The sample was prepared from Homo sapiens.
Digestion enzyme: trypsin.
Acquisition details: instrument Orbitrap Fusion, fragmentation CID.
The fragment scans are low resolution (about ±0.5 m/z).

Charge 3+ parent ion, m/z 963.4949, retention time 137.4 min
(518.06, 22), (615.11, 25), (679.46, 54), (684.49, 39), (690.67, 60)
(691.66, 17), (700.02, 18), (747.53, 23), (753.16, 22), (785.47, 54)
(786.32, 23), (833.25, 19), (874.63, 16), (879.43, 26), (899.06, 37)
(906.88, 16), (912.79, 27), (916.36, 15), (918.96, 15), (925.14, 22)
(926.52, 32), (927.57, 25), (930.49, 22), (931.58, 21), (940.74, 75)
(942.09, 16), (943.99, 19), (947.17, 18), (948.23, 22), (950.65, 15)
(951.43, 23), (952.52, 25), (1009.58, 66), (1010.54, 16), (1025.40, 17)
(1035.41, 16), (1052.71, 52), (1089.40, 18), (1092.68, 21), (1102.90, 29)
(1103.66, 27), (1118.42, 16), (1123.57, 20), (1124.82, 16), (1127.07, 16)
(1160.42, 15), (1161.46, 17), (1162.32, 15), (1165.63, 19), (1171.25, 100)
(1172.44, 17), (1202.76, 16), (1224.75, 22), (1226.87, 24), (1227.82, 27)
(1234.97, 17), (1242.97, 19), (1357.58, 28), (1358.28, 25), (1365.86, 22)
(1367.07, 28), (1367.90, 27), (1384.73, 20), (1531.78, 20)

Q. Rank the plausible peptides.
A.
* [TMTpro]-DAFFPPLHQFC[Carbamidomethyl]TNPNNPVTVIR (confident)

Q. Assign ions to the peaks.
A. y6 (684.49), y9 (1009.58), y10 (1123.57), y11 (1224.75), y12 (1384.73), y13 (1531.78), y15²⁺ (899.06), y18²⁺ (1052.71), b4 (785.47), b7 (1092.68), b9²⁺ (679.46), b10²⁺ (753.16), b11²⁺ (833.25), b13²⁺ (940.74), b12-H2O²⁺ (874.63), b4 iso1 (786.32), y9 iso1 (1010.54)

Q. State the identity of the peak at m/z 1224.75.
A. At m/z 1224.75: y11, corresponding to the last 11 residues (TNPNNPVTVIR), charge 1+.